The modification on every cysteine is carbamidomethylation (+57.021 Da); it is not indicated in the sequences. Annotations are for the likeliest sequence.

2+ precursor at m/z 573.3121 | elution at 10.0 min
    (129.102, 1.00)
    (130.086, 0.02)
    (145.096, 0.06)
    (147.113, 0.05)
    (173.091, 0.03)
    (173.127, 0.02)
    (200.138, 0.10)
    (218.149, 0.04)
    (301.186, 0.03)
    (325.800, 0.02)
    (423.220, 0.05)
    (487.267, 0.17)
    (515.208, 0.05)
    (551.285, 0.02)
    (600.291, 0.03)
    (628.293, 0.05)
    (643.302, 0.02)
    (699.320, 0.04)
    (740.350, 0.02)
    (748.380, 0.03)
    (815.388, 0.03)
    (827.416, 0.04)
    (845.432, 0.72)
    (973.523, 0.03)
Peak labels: 129.102 = y1-H2O, 845.432 = y9, 487.267 = y10++, 200.138 = y2-H2O, 145.096 = a2, 515.208 = internal PGSSGE, 423.220 = y9++, 147.113 = y1, 218.149 = y2, 827.416 = y9-H2O, 748.380 = y8, 173.091 = b2, 301.186 = b3, 973.523 = y10, 815.388 = b9, 130.086 = y1-NH3
Potential peptides:
1) TAKPGSSGEIAK (prob. 99%)
PTMs: none
Chemical formula: C48H84N14O18
Precursor mass error: +0.7 ppm
Intensity explained: 92%
Cleavages seen: 6 of 11
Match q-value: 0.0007
Observed mass: 1144.610 Da

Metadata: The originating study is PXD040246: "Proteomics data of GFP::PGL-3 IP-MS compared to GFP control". Organism: Caenorhabditis elegans. Conditions of this sample: material: embryos; treatment: heat stress (26 °C); extract: GFP-Trap immunoprecipitation. The proteins had been digested by trypsin. Fragmentation was carried out by HCD, with Orbitrap Exploris 480 as the instrument.